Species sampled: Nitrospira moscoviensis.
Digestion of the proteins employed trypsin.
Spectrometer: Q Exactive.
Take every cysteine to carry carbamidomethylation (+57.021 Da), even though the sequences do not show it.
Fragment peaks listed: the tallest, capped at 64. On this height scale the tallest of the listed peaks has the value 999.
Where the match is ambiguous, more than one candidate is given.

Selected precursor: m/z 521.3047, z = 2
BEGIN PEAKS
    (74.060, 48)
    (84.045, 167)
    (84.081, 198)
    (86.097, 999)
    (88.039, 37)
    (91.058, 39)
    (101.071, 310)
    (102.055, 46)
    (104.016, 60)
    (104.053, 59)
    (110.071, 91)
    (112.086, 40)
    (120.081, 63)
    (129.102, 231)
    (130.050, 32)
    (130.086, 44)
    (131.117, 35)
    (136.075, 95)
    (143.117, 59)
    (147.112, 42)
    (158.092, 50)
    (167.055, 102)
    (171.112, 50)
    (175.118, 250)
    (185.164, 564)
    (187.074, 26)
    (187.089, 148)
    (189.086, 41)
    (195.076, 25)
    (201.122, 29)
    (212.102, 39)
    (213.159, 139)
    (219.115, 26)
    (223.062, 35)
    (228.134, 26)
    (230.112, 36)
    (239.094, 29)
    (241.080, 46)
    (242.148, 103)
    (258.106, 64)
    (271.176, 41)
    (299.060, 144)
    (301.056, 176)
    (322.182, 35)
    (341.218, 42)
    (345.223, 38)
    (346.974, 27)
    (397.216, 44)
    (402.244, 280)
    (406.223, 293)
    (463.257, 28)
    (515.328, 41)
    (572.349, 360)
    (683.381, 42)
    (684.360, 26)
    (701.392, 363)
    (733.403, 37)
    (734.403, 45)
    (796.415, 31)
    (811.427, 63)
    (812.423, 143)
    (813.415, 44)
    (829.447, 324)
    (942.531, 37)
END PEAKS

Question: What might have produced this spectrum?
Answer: VLQEGLGGIR
Probability correct: 0.99

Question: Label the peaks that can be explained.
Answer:
- 84.05: imm E-H2O
- 86.10: imm L/I
- 101.07: imm Q
- 102.06: imm E
- 112.09: imm R-NH3
- 143.12: internal-GL-CO
- 158.09: y1-NH3
- 171.11: internal-GL
- 175.12: y1
- 185.16: a2
- 213.16: b2
- 228.13: internal-GLG
- 230.11: internal-QE-CO
- 242.15: internal-LQ
- 258.11: internal-QE
- 271.18: y2-NH3
- 341.22: b3
- 345.22: y3
- 402.24: y4
- 406.22: y8-H2O^2
- 463.26: y9-NH3^2
- 515.33: y5
- 572.35: y6
- 683.38: y7-H2O
- 684.36: y7-NH3
- 701.39: y7
- 812.42: y8-NH3
- 829.45: y8
- 942.53: y9

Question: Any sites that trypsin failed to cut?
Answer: No missed sites.

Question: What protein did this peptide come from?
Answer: ABC transporter related protein (NITMOv2_3508, A0A0K2GG29), residues 227 to 236.

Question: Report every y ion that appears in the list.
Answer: y1, y3, y4, y5, y6, y7, y8 and y9.

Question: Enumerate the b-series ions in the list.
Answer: b2 and b3.